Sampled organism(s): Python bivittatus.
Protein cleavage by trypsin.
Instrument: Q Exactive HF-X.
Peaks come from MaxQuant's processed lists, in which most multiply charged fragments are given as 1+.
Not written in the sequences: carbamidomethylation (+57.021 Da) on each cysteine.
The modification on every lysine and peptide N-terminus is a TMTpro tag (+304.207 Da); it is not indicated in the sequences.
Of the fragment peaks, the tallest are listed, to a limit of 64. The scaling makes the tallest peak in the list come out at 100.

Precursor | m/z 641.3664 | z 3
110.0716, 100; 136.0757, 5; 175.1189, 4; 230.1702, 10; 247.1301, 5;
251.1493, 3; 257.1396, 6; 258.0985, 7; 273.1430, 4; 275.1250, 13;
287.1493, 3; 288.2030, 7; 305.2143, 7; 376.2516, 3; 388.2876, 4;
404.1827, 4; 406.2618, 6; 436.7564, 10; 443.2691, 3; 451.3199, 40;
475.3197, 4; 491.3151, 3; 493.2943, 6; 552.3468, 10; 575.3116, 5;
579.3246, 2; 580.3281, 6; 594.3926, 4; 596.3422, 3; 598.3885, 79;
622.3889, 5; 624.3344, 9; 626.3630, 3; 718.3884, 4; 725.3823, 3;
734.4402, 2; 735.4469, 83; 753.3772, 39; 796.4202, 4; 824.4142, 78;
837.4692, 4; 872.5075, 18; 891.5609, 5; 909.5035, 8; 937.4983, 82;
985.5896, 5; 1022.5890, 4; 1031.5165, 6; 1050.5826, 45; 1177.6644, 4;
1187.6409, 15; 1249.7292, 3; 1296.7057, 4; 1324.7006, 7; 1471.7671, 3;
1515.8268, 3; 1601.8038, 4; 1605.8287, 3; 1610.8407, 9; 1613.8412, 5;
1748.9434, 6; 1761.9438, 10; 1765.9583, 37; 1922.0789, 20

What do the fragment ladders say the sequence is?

Given a precursor m/z of 641.3664 and a charge of 3+, the neutral mass equals 1921.077 Da.

y-ion ladder, read starting at the C-terminus, from H2O plus a proton (19.018):
y1 451.3199: +432.3021 = K(+304.21)
y2 598.3885: +147.0686 = F
y3 735.4469: +137.0584 = H
y4 872.5075: +137.0606 = H
y5 985.5896: +113.0821 = L/I
Last y ion to MH+: 936.50 = a stretch that the mass alone does not identify

b ladder from the N-terminus, baseline proton = 1.007:
b1 406.2618: +405.2545 = T with the terminal +304.21
b2 493.2943: +87.0325 = S
b3 624.3344: +131.0401 = M
b4 753.3772: +129.0428 = E
b5 824.4142: +71.0370 = A
b6 937.4983: +113.0841 = L/I
b7 1050.5826: +113.0843 = L/I
b8 1187.6409: +137.0583 = H
b9 1324.7006: +137.0597 = H
b10 1471.7671: +147.0665 = F
What remains between the final b ion and the whole peptide (MH+, less water)? 432.31 = K(+304.21)

Result: TSMEALIHHFK, 1921.074 Da (calculated). The masses do not tell L from I, so that choice is not read from the ladders.

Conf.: 99%
Annotation:
110.0716,immonium H
247.1301,int(HH-CO)
251.1493,int(IH)
275.1250,int(HH)
305.2143,whole tag
406.2618,b1
436.7564,y4²⁺
451.3199,y1
493.2943,b2
596.3422,a3
598.3885,y2
624.3344,b3
725.3823,a4
735.4469,y3
753.3772,b4
796.4202,a5
824.4142,b5
872.5075,y4
909.5035,a6
937.4983,b6
985.5896,y5
1022.5890,a7
1050.5826,b7
1187.6409,b8
1296.7057,a9
1324.7006,b9
1471.7671,b10
1922.0789,parent